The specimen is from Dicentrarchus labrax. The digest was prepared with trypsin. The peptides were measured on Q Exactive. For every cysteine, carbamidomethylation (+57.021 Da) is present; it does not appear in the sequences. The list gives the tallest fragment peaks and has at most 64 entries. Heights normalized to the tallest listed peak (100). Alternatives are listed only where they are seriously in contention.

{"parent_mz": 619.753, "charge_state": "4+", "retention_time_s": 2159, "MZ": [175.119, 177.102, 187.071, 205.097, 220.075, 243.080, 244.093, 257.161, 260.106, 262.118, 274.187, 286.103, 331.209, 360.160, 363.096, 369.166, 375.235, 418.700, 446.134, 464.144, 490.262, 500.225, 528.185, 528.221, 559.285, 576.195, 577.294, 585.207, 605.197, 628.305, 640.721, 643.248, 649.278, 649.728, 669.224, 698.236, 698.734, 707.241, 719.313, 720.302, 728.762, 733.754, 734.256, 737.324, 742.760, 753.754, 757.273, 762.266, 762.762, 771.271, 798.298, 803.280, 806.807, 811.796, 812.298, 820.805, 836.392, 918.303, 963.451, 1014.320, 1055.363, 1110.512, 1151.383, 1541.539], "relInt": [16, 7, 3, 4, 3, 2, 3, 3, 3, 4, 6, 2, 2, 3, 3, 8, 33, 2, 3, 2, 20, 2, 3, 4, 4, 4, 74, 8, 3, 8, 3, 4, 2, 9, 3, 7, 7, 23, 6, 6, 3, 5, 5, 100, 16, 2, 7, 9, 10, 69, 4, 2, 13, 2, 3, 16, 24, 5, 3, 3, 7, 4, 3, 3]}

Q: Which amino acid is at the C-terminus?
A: Residue: arginine (R).

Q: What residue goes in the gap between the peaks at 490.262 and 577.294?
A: The difference is 87.032, which corresponds to serine (S), residue mass 87.032.

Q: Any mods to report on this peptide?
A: No, there is none to report.

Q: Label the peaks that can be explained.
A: 175.119: y1; 177.102: a2; 187.071: internal GE; 205.097: b2; 244.093: internal NE; 257.161: y2-NH3; 260.106: internal VC; 262.118: b3; 274.187: y2; 360.160: y6-H2O^2; 363.096: internal CSD; 369.166: y6^2; 375.235: y3; 418.700: y7^2; 464.144: internal CSDT; 490.262: y4; 500.225: a5; 528.185: b9^2; 528.221: b5; 559.285: y5-H2O; 576.195: b10-H2O^2; 577.294: y5; 585.207: b10^2; 640.721: b11-H2O^2; 643.248: b6; 649.728: b11^2; 698.236: b12-H2O^2; 698.734: b12-NH3^2; 707.241: b12^2; 719.313: y6-H2O; 720.302: y6-NH3; 733.754: b13-H2O^2; 734.256: b13-H2O^2 M+1; 737.324: y6; 742.760: b13^2; 762.266: b14-H2O^2; 762.762: b14-NH3^2; 771.271: b14^2; 803.280: b7; 811.796: b15-H2O^2; 812.298: b15-NH3^2; 820.805: b15^2; 836.392: y7; 918.303: b8; 1055.363: b9; 1541.539: b14

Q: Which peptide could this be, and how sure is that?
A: GFGEHDCDHNEDAGVVCSDTVR
Est. probability: 99%
Not ruled out: n/a

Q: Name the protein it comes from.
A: Soluble scavenger receptor cysteine-rich domain-containing protein SSC5D (LOC127367859, A0A8C4EB76), residues 320 to 341.

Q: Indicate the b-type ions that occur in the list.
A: b2, b3, b5, b6, b7, b8, b9, b10, b11, b12, b13, b14 and b15.

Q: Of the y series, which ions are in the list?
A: y1, y2, y3, y4, y5, y6 and y7.

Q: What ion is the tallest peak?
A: m/z: 737.324 | Ion: y6 | Description: the last 6 residues (CSDTVR), charge 1+